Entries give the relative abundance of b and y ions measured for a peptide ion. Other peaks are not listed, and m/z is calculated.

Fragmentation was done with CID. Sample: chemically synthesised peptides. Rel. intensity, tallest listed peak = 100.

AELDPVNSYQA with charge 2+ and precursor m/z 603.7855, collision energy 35
201.087, 29 b2
218.114, 13 y2
314.171, 26 b3
381.177, 14 y3
429.198, 100 b4
468.209, 41 y4
526.251, 20 b5
582.252, 81 y5
625.319, 62 b6
739.362, 77 b7
778.373, 84 y7
826.394, 19 b8
893.400, 29 y8
989.457, 30 b9
1117.516, 1 b10

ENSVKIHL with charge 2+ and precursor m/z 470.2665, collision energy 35
244.093, 12 b2
269.161, 24 y2
331.125, 6 b3
336.190, 1 b6^2+
348.724, 16 y6^2+
382.245, 78 y3
404.719, 100 b7^2+
405.745, 38 y7^2+
430.193, 6 b4
510.340, 34 y4
558.288, 1 b5
609.408, 18 y5
671.372, 8 b6
696.440, 40 y6
808.431, 10 b7
810.483, 1 y7

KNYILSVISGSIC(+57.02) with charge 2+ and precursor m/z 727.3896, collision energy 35
292.133, 15 y2
379.165, 7 y3
436.186, 3 y4
509.800, 7 b9^2+
519.293, 21 b4
523.218, 78 y5
538.311, 4 b10^2+
581.827, 13 b11^2+
632.377, 63 b5
636.302, 100 y6
638.369, 63 b12^2+
719.409, 3 b6
818.477, 90 b7
822.403, 48 y8
931.561, 93 b8
935.487, 30 y9
1018.593, 16 b9
1048.571, 13 y10
1075.615, 7 b10
1162.647, 33 b11
1275.731, 48 b12
1325.677, 1 y12

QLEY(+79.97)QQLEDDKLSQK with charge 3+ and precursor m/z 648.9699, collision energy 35
242.150, 4 b2
275.171, 2 y2
302.195, 11 y5^2+
359.708, 11 y6^2+
362.203, 8 y3
371.193, 4 b3
417.222, 17 y7^2+
475.287, 11 y4
481.743, 40 y8^2+
538.285, 53 y9^2+
602.314, 42 y10^2+
603.382, 8 y5
614.222, 9 b4
666.344, 45 y11^2+
718.409, 4 y6
742.281, 4 b5
787.859, 100 y12^2+
792.353, 2 b12^2+
833.436, 13 y7
852.380, 85 y13^2+
870.339, 2 b6
899.898, 8 b14^2+
908.922, 4 y14^2+
962.479, 11 y8
1075.563, 2 y9

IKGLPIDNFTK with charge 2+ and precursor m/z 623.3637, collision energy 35
242.186, 6 b2
299.208, 8 b3
395.229, 2 y3
412.292, 12 b4
509.272, 16 y4
566.822, 20 y10^2+
737.383, 13 y6
834.436, 100 y7
947.520, 3 y8
998.567, 2 b9
1004.541, 65 y9
1099.615, 3 b10